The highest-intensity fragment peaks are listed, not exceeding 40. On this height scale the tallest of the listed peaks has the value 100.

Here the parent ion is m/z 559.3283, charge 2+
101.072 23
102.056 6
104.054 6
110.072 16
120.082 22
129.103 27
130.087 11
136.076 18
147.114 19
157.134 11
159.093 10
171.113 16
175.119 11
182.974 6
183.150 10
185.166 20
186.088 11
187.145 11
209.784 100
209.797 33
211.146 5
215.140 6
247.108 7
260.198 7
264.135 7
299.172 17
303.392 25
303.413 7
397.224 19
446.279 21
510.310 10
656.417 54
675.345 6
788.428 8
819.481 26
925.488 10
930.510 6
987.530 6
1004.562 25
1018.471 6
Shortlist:
1. IGQYPLWLK (confidence 99%)
PTMs: none | Mass error: +7.9 ppm | Bond coverage: 7 of 8 | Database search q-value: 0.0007 | Source protein: Large ribosomal subunit protein uL3m (mRpL3, Q9VXQ0) | Protein positions: 107-115 | Protein's organism: Drosophila melanogaster | Stretches of unproven order: P5-L6
Explained peaks:
- 147.114: y1
- 260.198: y2
- 446.279: y3
- 656.417: y5
- 819.481: y6
- 1004.562: y8
- 171.113: b2
- 299.172: b3
- 129.103: y1-H2O
- 130.087: y1-NH3
- 930.510: y7-NH3
- 987.530: y8-NH3
- 397.224: internal-PLW
- 510.310: internal-PLWL
- 101.072: immonium Q
- 136.076: immonium Y
- 159.093: immonium W

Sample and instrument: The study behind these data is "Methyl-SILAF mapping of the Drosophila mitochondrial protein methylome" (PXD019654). Sample: Drosophila melanogaster. Proteins were cut into peptides with trypsin. Precursor fragmentation: HCD.